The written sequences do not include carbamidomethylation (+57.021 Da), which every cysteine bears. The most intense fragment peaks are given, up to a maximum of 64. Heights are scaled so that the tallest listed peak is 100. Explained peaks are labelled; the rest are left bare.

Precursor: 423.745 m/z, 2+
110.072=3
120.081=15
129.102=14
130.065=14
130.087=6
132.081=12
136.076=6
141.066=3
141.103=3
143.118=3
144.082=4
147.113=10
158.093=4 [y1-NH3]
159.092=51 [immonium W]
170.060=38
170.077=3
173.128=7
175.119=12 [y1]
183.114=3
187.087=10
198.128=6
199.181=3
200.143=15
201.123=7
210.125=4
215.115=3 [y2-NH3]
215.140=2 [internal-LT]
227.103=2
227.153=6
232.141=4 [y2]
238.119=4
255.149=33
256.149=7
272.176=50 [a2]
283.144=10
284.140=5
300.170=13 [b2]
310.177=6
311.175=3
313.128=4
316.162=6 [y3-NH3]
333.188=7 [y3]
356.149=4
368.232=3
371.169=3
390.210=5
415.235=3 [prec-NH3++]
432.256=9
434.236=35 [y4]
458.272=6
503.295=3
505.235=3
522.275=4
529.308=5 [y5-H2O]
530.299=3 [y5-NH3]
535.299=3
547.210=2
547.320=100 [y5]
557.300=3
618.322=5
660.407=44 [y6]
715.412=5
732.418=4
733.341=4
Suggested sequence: WLLTTGR
Est. probability: 99%
Modified residues: none; Calculated monoisotopic mass: 845.4759 Da; Bond coverage: 6 of 6; Protein match: Solute carrier family 22 member 12 (SLC22A12, Q96S37); Organism: Homo sapiens; Precursor neutral mass: 845.475 Da

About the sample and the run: Taxon: Homo sapiens. Experimental condition: material: laser-microdissected kidney biopsy tissue (FFPE); clinical group: idiopathic nephrotic syndrome. The digesting enzyme was trypsin. Precursors were fragmented using HCD; instrument: Orbitrap Exploris 480.